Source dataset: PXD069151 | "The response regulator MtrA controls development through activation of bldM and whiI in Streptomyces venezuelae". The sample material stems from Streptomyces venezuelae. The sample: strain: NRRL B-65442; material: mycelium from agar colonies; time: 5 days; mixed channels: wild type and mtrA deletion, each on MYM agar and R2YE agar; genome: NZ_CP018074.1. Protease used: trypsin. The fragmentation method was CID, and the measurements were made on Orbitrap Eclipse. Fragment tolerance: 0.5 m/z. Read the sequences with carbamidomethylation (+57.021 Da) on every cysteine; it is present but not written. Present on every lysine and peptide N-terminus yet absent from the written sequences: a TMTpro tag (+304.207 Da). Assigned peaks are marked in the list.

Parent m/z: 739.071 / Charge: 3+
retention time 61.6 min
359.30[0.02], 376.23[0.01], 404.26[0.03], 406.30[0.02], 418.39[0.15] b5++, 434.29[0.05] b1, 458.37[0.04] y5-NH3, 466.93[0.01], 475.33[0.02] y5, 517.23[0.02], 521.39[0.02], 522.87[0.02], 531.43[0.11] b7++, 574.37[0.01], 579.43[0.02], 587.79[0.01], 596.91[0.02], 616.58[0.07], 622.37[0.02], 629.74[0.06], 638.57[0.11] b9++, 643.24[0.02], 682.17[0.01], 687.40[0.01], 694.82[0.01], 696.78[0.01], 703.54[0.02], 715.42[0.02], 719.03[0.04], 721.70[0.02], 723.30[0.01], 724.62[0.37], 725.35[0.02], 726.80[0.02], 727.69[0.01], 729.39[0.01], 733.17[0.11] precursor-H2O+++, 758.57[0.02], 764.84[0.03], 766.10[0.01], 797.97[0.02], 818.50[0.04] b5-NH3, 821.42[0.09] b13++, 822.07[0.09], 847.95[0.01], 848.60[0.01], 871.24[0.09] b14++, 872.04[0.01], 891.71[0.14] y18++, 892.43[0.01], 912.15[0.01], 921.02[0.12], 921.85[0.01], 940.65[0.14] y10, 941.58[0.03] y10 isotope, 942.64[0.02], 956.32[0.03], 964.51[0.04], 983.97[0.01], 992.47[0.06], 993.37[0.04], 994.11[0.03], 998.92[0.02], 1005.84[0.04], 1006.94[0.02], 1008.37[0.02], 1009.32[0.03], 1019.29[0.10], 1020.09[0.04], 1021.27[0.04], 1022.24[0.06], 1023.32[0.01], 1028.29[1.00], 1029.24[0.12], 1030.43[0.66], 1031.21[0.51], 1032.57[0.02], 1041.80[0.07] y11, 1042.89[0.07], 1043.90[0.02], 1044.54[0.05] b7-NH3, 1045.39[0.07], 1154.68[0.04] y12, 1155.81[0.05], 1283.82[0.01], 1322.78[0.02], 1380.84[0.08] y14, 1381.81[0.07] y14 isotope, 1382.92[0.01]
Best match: ESTGRPELTE(-h2o)AAIVVSGGR
Match confidence: uncertain, 55%
Other possibilities: ESTGRPELT(-h2o)EAAIVVSGGR, outside chance, 30%
These differ only in where the modification sits.
Measured neutral mass: 2214.191 Da